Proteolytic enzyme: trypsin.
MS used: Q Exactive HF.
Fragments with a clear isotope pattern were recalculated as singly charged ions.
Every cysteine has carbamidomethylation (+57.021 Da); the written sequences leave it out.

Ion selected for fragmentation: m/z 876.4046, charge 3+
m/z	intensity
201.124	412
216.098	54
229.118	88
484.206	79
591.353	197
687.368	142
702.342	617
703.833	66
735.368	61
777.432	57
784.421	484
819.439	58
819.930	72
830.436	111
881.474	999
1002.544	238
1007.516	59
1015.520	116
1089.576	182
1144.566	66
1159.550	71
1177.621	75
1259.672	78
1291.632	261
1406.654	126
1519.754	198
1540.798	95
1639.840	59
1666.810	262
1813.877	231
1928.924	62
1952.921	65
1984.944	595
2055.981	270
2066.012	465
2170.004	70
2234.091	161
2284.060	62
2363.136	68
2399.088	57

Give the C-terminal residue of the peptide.
Residue: arginine (R).

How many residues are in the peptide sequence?
Length: 23 residues.

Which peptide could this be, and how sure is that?
DIDNNAGNFFLDFENAKPTEAER
Posterior probability: 0.99

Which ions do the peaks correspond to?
{"y6": 702.342, "y7": 830.436, "y9": 1015.520, "y10": 1144.566, "y11": 1291.632, "y12": 1406.654, "y12^2+": 703.833, "y13": 1519.754, "y14": 1666.810, "y15": 1813.877, "y17": 1984.944, "y18": 2055.981, "y19": 2170.004, "y20": 2284.060, "y21": 2399.088, "b2": 229.118, "a2": 201.124}

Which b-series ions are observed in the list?
b2.

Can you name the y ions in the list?
y6, y7, y9, y10, y11, y12, y13, y14, y15, y17, y18, y19, y20 and y21.

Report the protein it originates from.
Uncharacterized protein isoform X1 (fam49ba, A0AC58GH17), residues 11 to 33.

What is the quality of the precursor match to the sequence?
That is an error of -0.6 ppm, since the calculated m/z is 876.4051.